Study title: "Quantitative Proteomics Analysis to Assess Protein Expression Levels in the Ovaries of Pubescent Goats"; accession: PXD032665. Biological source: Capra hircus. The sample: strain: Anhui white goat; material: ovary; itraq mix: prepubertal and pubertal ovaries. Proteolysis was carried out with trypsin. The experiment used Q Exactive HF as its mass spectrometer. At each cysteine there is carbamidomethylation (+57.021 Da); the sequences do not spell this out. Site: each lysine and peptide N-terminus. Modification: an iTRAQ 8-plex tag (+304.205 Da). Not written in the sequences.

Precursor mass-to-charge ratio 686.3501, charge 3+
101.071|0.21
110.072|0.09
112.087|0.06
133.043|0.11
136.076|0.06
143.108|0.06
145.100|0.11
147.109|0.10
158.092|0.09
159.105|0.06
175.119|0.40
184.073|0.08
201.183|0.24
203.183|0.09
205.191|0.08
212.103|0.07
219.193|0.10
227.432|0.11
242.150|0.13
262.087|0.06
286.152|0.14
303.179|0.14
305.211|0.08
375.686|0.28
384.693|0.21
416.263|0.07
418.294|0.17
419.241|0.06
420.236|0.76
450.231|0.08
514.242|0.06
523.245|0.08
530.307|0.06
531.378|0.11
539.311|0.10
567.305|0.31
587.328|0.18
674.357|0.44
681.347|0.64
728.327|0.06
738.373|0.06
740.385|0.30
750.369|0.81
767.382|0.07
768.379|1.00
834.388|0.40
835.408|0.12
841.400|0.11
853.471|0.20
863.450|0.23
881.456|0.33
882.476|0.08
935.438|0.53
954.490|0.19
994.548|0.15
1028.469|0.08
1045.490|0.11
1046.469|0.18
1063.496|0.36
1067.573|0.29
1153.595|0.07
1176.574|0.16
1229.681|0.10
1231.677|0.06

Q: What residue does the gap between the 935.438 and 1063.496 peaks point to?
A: The gap comes to 128.058. The residue that fits is glutamine (Q), residue mass 128.059.

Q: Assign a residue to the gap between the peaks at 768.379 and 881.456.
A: Gap: 113.077 | Match: leucine or isoleucine (L/I) | Residue mass: 113.084

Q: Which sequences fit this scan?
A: DFNSIIQTCSGNIQR
P(correct): 99%

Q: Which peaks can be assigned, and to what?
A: y1 = 175.12, y2 = 303.18, y3 = 416.26, y4 = 530.31, y5 = 587.33, y6 = 674.36, y7 = 834.39, y8 = 935.44, y9 = 1063.50, y10 = 1176.57, b1 = 420.24, b2 = 567.31, b3 = 681.35, b4 = 768.38, b5 = 881.46, b6 = 994.55, y1-NH3 = 158.09, y2-NH3 = 286.15, y9-H2O = 1045.49, y9-NH3 = 1046.47, y9-H2O 2+ = 523.25, b4-H2O = 750.37, b5-H2O = 863.45, a2 = 539.31, a4 = 740.39, a5 = 853.47, int(IQ) = 242.15, int(TC) = 262.09, immonium Q = 101.07, immonium R-NH3 = 112.09, immonium C(cam) = 133.04, intact tag = 305.21

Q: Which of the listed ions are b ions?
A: b1, b2, b3, b4, b5 and b6.

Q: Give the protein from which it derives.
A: Syntaxin-12 (STX12, A0A452FXY3), residues 21 to 35.

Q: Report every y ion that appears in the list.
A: y1, y2, y3, y4, y5, y6, y7, y8, y9 and y10.

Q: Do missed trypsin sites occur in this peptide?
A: No site was missed.